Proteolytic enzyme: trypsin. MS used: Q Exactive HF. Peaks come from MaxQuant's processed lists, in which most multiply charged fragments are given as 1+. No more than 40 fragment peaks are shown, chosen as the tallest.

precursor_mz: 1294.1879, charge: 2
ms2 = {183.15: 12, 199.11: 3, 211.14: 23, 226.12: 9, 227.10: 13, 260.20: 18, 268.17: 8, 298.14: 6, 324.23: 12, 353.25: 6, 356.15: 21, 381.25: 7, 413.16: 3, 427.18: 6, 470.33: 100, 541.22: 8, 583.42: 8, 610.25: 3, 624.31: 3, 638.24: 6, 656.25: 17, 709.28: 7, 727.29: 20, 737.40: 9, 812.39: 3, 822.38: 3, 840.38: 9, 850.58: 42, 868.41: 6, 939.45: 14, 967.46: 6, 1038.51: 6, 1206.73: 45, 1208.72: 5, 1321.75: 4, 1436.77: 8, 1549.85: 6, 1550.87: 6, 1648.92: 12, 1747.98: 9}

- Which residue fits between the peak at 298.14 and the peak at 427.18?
  Here the gap is 129.04, a match for glutamate (E) with its residue mass of 129.04.

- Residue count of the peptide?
  25 amino acid residues.

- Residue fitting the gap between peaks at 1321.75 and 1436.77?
  Gap 115.02: aspartate (D), residue mass 115.03.

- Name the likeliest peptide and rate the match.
  APEEGGADIVVIDDPQMPGLIPLIK (probable)

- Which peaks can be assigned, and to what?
  260.20: y2 | 470.33: y4 | 583.42: y5 | 850.58: y8 | 1206.73: y11 | 1321.75: y12 | 1436.77: y13 | 1549.85: y14 | 1648.92: y15 | 1747.98: y16 | 298.14: b3 | 427.18: b4 | 541.22: b6 | 727.29: b8 | 840.38: b9 | 939.45: b10 | 1038.51: b11 | 709.28: b8-H2O | 822.38: b9-H2O | 183.15: internal IP-CO | 199.11: internal PE-CO | 211.14: internal IP | 226.12: internal PQ | 227.10: internal PE | 268.17: internal PGL | 324.23: internal LIP | 356.15: internal PEE | 381.25: internal PGLI | 413.16: internal PEEG

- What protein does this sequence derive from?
  Glycosyl transferase family 1 domain-containing protein (SMACR_05699, A0A8S8ZNX9), residues 498 to 522.

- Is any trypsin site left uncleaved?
  Missed cleavages: none.

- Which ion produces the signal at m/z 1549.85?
  The ion observed at m/z 1549.85 is y14. It represents the last 14 residues (IDDPQMPGLIPLIK), charge 1+.